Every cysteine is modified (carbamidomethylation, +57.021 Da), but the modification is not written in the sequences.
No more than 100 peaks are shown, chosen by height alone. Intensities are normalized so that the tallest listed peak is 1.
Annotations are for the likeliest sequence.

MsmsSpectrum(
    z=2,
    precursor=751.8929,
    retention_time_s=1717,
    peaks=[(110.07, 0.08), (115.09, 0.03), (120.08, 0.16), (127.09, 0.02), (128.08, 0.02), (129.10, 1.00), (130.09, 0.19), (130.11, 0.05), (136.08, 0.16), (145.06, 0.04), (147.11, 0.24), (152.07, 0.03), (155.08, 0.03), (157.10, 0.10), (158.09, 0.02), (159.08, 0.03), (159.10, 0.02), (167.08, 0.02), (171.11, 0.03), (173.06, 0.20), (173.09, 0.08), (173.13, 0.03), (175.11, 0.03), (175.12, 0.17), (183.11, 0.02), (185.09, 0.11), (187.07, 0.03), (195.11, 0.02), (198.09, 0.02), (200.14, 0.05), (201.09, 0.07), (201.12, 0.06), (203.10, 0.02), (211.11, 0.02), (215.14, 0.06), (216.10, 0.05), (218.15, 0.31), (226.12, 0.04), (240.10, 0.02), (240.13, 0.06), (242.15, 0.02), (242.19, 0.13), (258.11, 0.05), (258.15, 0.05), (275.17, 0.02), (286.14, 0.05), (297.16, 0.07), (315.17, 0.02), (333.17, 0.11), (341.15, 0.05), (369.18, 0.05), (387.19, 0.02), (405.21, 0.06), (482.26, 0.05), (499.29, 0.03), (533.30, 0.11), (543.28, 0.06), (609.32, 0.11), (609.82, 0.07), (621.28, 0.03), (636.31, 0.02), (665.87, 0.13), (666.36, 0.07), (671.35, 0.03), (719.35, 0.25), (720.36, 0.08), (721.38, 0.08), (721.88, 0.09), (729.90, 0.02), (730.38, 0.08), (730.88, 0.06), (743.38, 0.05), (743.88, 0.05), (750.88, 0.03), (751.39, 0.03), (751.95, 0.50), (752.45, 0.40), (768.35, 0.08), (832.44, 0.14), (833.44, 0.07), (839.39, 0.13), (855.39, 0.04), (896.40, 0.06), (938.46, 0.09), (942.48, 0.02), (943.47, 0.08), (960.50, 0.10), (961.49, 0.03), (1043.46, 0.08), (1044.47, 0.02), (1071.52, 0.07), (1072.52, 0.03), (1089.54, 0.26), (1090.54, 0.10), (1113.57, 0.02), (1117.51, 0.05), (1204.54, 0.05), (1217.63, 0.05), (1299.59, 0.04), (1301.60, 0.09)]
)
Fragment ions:
y1 +K: 147.11
y2 +A: 218.15
y3 +D: 333.17
y5 +SI: 533.30
y7 +GE: 719.35
y8 +L: 832.44
y9 +Q: 960.50
y10 +E: 1089.54
y11 +K: 1217.63
y11++: 609.32
y12++ +L: 665.87
b1 +(carb)-E: 173.06
b2 +L: 286.14
b4 +KE: 543.28
b5 +Q: 671.35
y1-H2O: 129.10
y1-NH3: 130.09
y2-H2O: 200.14
y2-NH3: 201.12
y3-H2O: 315.17
y9-H2O: 942.48
y9-NH3: 943.47
y10-H2O: 1071.52
a1: 145.06
a2: 258.15
precursor-NH3++: 743.38
internal LGES: 387.19
internal LKEQ: 499.29
y1-H2O isotope: 130.11
y11++ isotope: 609.82
y7 isotope: 720.36
precursor-NH3++ isotope: 743.88
y8 isotope: 833.44
y10-H2O isotope: 1072.52
y10 isotope: 1090.54
Best match: (carb)-ELKEQLGESIDAK (prob. 90%)
Formula: C63H107N17O25
Theoretical neutral mass: 1501.7624 Da
Mass error: +5.9 ppm
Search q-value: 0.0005
Protein: Nucleolar RNA helicase 2 (Ddx21, Q9JIK5)
Position in protein: 728-740
Organism: Mus musculus
Observed mass: 1501.771 Da

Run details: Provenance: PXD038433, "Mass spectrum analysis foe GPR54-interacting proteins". The sample was obtained from Mus musculus. Experimental condition: strain: RAW264.7; material: macrophage cell line whole-cell lysate; time: 20 minutes; extract: anti-Gpr54 immunoprecipitation, on-bead tryptic digest. Proteins were digested with trypsin. Spectra were recorded on Q Exactive using HCD fragmentation.